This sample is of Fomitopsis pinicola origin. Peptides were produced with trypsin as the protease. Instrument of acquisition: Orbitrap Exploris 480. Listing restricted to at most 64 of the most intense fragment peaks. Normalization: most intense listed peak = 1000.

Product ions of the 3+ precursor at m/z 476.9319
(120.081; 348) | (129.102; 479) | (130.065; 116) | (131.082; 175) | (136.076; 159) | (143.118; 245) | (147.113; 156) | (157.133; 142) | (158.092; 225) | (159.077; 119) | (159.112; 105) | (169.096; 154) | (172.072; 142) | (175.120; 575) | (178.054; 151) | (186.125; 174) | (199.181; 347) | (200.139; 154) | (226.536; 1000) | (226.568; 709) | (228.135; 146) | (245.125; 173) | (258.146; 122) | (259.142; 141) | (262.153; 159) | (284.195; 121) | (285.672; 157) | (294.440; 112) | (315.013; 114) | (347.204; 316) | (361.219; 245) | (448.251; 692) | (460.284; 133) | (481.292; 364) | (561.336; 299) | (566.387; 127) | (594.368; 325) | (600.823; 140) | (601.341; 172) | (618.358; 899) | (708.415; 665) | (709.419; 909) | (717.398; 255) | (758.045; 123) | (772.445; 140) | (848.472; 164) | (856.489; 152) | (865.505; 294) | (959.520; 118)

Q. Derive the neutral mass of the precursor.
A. The expression (m/z − 1.00728) × 3 evaluates to 1427.774 Da.

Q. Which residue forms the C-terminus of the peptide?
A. R = arginine.

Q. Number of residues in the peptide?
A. Number of residues: 12.

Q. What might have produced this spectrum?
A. NLNKEIEQITAR - 0.99

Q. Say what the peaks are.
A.
158.09,y1-NH3+
175.12,y1+
200.14,a2+
228.14,b2+
285.67,y5-H2O++
347.20,y3+
460.28,y4+
601.34,y10++
717.40,y6+
959.52,y8+
Looks chimeric with: GVRPAINVGLSVSR/3 at m/z 475.62, with y2+ 262.15, y3+ 361.22, y4+ 448.25, b5+ 481.29, y5+ 561.34, y6+ 618.36, b7+ 708.42